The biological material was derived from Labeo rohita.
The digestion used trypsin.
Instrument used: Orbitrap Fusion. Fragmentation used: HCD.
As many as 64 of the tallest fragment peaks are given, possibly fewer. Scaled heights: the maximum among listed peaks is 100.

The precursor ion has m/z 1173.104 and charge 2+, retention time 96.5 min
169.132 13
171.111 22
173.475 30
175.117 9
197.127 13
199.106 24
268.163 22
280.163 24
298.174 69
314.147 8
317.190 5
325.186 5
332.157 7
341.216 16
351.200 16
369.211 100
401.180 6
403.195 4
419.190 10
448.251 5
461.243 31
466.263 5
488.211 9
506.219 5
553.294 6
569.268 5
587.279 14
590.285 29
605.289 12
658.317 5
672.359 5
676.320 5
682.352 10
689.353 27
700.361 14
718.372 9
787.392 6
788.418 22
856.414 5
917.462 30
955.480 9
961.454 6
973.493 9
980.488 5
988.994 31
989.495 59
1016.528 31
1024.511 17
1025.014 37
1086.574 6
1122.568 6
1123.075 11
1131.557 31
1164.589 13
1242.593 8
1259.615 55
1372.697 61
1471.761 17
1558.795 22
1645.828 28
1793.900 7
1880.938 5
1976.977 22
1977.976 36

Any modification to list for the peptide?
No modifications to list.

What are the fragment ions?
m/z 175.117: y1 +R
m/z 317.190: y3 +AA
m/z 461.243: y5 +GS
m/z 590.285: y6 +E
m/z 689.353: y7 +V
m/z 788.418: y8 +V
m/z 917.462: y9 +E
m/z 1016.528: y10 +V
m/z 1131.557: y11 +D
m/z 1259.615: y12 +Q
m/z 1372.697: y13 +I
m/z 1471.761: y14 +V
m/z 1558.795: y15 +S
m/z 1645.828: y16 +S
m/z 1976.977: y19 +PSF
m/z 988.994: y19²⁺
m/z 1024.511: y20²⁺ +A
m/z 1122.568: y22²⁺ +PV
m/z 199.106: b2 +TP
m/z 298.174: b3 +V
m/z 369.211: b4 +A
m/z 466.263: b5 +P
m/z 553.294: b6 +S
m/z 700.361: b7 +F
m/z 787.392: b8 +S
m/z 973.493: b10 +SV
m/z 1086.574: b11 +I
m/z 1242.593: y12-NH3
m/z 980.488: y19-NH3²⁺
m/z 280.163: b3-H2O
m/z 351.200: b4-H2O
m/z 448.251: b5-H2O
m/z 682.352: b7-H2O
m/z 856.414: b9-H2O
m/z 955.480: b10-H2O
m/z 171.111: a2
m/z 341.216: a4
m/z 1164.589: prec-NH3²⁺
m/z 169.132: internal PV-CO
m/z 197.127: internal PV
m/z 268.163: internal PVA
m/z 314.147: internal PSF-H2O
m/z 332.157: internal PSF
m/z 403.195: internal APSF
m/z 419.190: internal PSFS
m/z 506.219: internal PSFSS
m/z 605.289: internal PSFSSV
m/z 989.495: y19²⁺ iso1
m/z 1025.014: y20²⁺ iso1
m/z 1123.075: y22²⁺ iso1
m/z 1977.976: y19 iso1

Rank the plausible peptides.
#1 TPVAPSFSSVIQDVEVVEGSAAR, probability 99%

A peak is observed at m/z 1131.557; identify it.
m/z 1131.557 represents y11, namely the last 11 residues (DVEVVEGSAAR), charge 1+.